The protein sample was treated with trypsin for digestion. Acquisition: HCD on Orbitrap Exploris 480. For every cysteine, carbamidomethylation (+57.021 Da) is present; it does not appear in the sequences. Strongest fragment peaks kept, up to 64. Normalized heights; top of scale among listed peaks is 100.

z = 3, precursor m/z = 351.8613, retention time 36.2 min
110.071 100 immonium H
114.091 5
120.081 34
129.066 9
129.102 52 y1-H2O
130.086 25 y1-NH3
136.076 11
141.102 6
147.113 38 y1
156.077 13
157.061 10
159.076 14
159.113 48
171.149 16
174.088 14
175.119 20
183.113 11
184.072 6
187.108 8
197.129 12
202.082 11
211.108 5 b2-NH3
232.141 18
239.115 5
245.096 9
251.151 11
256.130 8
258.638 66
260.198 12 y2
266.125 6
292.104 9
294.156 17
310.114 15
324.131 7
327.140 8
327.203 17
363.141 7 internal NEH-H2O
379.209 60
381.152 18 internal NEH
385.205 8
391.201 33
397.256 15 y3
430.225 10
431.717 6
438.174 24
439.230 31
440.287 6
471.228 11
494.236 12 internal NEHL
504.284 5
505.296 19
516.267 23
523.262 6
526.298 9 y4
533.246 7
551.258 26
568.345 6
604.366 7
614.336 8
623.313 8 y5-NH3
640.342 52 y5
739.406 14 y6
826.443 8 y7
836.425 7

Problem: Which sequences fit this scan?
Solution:
#1 INSVNEHLK | firm, 99%